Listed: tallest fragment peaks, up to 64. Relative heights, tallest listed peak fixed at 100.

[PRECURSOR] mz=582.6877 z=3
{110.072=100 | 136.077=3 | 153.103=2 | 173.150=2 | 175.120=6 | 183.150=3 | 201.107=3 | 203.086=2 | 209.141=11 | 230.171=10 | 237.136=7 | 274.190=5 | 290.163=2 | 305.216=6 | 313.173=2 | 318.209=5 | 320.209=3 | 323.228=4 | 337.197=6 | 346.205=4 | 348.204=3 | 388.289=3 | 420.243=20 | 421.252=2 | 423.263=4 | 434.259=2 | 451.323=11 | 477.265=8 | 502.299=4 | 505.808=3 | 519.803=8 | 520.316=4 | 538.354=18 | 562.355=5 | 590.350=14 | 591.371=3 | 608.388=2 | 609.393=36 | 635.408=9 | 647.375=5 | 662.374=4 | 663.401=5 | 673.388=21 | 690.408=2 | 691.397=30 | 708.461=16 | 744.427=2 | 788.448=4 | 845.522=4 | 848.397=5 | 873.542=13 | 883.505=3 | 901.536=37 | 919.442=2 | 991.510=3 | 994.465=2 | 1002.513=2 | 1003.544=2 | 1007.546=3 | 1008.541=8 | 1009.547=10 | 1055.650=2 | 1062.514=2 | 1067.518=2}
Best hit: (tmtpro)-ERTVTFLSGK(tmtpro) 95%
PTMs: a TMTpro tag on the N-terminus and a TMTpro tag on K10; Monoisotopic mass: 1745.0333 Da; Mass error: +4.6 ppm; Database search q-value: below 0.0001; From protein: Nuclear receptor subfamily 1 group D member 2 (Nr1d2, Q60674); Precursor neutral mass: 1745.041 Da; Residues the ladder does not order: V4-F6, L7-G9
Ion assignments:
b3: 691.397
b3-H2O: 673.388
y4: 708.461
b2: 590.350
y1: 451.323
b6^2+: 519.803
b3-H2O^2+: 337.197
cleaved tag: 305.216
a2: 562.355
a3: 663.401
b3^2+: 346.205
y7: 1055.650
b1: 434.259

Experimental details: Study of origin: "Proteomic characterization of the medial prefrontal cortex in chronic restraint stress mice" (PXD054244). The sample was obtained from Mus musculus. Protease used: trypsin. Data acquired on Orbitrap Fusion Lumos.